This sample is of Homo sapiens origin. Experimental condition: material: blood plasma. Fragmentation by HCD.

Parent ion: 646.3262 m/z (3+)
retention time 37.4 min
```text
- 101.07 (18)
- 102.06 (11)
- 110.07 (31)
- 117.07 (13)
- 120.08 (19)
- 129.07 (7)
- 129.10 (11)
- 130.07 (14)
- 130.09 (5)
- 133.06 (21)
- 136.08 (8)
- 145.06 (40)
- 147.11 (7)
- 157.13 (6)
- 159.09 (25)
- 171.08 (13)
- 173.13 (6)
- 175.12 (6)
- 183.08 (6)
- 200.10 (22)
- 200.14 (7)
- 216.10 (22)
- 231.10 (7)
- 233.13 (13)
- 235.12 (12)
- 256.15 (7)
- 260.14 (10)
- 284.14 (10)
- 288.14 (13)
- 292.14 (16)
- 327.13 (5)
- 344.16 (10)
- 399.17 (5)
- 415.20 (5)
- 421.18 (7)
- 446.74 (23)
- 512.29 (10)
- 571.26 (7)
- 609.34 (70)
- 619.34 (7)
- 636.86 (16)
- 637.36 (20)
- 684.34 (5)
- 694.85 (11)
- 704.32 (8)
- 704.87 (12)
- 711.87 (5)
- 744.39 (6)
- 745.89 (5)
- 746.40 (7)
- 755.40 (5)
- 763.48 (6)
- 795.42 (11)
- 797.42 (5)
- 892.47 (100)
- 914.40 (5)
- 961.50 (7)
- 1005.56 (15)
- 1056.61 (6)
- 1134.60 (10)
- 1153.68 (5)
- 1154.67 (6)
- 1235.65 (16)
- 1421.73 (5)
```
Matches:
1. SGAQATWTELPWPHEKV | very strong
Modified residues: none | Molecular formula: C89H129N23O26 | Precursor error: +4.6 ppm | Cleavages seen: 12 of 16
What each peak is:
* 101.07 = imm Q
* 102.06 = imm E
* 110.07 = imm H
* 117.07 = a(2)
* 129.07 = GA internal
* 145.06 = b(2)
* 159.09 = imm W
* 200.10 = AQ internal
* 216.10 = b(3)
* 231.10 = TE internal
* 235.12 = PH internal
* 256.15 = PW-CO internal
* 260.14 = TW-CO internal
* 284.14 = PW internal
* 288.14 = TW internal
* 327.13 = b(4)-NH3
* 344.16 = b(4)
* 415.20 = b(5)
* 446.74 = y(7) 2+
* 512.29 = y(4)
* 609.34 = y(5)
* 795.42 = y(6)
* 797.42 = y(13) 2+
* 892.47 = y(7)
* 914.40 = b(9)-H2O
* 1005.56 = y(8)
* 1134.60 = y(9)
* 1235.65 = y(10)
* 1421.73 = y(11)